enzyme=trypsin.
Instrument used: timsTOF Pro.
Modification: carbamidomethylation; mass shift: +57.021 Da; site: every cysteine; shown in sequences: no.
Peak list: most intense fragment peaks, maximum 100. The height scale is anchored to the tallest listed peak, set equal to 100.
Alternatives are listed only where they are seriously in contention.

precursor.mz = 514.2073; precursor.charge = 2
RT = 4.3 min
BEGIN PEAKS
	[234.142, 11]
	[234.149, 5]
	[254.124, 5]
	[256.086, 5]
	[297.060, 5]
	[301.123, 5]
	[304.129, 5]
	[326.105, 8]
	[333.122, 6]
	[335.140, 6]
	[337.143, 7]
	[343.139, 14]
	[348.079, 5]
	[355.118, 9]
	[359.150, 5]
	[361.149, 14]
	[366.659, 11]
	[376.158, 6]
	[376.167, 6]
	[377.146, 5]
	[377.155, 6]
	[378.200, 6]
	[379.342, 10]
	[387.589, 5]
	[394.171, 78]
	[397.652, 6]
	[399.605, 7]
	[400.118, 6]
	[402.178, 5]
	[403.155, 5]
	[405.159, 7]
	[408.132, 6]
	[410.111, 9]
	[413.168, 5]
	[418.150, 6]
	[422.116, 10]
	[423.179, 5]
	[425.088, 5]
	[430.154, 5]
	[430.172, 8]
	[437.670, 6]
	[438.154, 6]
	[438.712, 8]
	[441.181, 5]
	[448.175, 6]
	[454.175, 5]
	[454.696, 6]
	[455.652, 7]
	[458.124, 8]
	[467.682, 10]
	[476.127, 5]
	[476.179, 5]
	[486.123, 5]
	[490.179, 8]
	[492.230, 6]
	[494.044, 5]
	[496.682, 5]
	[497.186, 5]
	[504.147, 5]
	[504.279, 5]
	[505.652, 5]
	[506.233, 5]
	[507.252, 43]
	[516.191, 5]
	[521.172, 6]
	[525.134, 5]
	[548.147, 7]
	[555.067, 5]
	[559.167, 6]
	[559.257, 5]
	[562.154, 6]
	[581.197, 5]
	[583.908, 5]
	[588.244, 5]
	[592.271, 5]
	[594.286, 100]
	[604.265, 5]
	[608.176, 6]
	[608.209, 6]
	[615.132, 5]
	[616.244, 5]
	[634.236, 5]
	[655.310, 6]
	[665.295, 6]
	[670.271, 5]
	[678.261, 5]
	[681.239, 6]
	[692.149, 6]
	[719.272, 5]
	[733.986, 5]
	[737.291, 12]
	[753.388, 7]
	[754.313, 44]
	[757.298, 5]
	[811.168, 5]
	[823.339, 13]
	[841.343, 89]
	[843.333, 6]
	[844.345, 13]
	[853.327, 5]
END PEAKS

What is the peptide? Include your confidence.
GESCSLCSK, 99%

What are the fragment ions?
m/z 594.286: y5
m/z 841.343: y7
m/z 394.171: y3
m/z 754.313: y6
m/z 507.252: y4
m/z 361.149: int. CSL
m/z 343.139: int. CSL-H2O
m/z 823.339: y7-H2O
m/z 737.291: y6-NH3
m/z 234.142: y2
m/z 376.158: y3-H2O
m/z 377.146: y3-NH3
m/z 256.086: b3-H2O
m/z 634.236: b6

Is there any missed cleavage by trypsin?
Missed sites: 0.

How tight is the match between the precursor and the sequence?
The calculated m/z comes out at 514.2128, for an error of -10.7 ppm.